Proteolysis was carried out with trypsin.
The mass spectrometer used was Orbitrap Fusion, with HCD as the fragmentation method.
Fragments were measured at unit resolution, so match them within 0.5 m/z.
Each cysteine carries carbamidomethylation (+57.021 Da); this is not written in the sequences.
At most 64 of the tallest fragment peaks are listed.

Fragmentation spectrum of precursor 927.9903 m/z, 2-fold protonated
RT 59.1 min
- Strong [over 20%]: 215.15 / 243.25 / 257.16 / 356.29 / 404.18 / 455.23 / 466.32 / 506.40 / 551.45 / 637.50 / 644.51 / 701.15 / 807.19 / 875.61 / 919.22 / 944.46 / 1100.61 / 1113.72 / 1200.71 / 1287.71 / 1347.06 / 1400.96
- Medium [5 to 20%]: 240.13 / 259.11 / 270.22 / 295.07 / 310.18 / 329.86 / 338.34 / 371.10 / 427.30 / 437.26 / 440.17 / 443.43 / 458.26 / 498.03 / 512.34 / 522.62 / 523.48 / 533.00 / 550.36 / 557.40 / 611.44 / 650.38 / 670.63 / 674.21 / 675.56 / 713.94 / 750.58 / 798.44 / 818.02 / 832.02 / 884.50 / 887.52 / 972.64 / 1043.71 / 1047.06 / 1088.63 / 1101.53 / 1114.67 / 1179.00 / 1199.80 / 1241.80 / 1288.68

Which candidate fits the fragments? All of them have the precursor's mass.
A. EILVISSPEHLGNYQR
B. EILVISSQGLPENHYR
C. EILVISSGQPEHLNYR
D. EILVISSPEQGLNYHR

A, namely EILVISSPEHLGNYQR.

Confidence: confident, 99%
Peak annotations: 215.15: a2; 243.25: b2; 338.34: b3-H2O; 356.29: b3; 455.23: b4; 466.32: y3; 557.40: y9++; 637.50: y5 or b6-H2O; 644.51: y11++; 701.15: y12++; 750.58: y6; 807.19: y14++; 887.52: y7; 919.22: precursor-H2O++; 1113.72: y9; 1114.67: y9 isotope; 1200.71: y10; 1287.71: y11; 1288.68: y11 isotope